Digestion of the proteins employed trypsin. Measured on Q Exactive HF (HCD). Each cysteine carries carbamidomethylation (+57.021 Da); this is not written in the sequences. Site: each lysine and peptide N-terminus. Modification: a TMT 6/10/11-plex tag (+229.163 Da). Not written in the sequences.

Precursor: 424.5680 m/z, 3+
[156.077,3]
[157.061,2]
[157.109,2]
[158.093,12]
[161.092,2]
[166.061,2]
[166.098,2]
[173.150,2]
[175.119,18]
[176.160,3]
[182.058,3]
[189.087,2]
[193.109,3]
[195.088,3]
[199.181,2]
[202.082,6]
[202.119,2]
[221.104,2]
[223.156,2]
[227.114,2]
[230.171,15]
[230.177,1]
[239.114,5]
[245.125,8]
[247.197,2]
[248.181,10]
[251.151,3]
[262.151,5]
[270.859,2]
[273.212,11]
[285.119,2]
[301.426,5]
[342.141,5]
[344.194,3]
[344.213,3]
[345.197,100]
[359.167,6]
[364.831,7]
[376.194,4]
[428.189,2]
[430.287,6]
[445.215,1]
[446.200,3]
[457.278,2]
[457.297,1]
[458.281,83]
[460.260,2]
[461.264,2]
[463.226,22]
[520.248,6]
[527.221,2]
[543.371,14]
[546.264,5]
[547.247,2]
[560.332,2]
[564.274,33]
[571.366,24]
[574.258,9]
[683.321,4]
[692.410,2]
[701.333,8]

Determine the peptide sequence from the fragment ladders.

From precursor m/z 424.5680 and charge 3+, the neutral mass comes to 1270.682 Da.

The y ladder begins at 19.018 (water plus a proton) and is read from the C-terminus:
y1 175.119: +156.101 = R
y2 262.151: +87.032 = S
y3 376.194: +114.043 = N
y4 463.226: +87.032 = S
y5 564.274: +101.048 = T
y6 701.333: +137.059 = H
From the last y ion up to MH+: 570.36 = an unread stretch

b-ion ladder, read starting at the N-terminus, from a single proton (1.007):
b1 345.197: +344.190 = perhaps D, after taking off the terminal +229.16
b2 458.281: +113.084 = L/I
b3 571.366: +113.085 = L/I

These singly charged ions give only part of the sequence: (344.190 Da)LLHTSNSR. I and L are not distinguished.

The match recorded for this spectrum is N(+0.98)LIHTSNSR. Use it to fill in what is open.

(+229.16)-N(+0.98) accounts for the 344.190 gap (calc. 344.190).
The whole peptide comes to 1270.683 Da, against 1270.682 measured.

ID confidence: very high
Interpreted peaks: 345.197: b1, 458.281: b2, 564.274: y5, 571.366: b3, 463.226: y4, 175.119: y1, 230.171: tag ion, 543.371: a3, 158.093: y1-NH3, 245.125: y2-NH3, 701.333: y6, 430.287: a2, 202.082: int(SN), 359.167: y3-NH3, 546.264: y5-H2O, 239.114: int(HT), 262.151: y2, 376.194: y3, 683.321: y6-H2O, 251.151: int(IH), 446.200: y4-NH3, 547.247: y5-NH3, 189.087: int(TS), 161.092: int(TS-CO), 157.109: y1-H2O, 221.104: int(HT-H2O), 223.156: int(IH-CO), 445.215: y4-H2O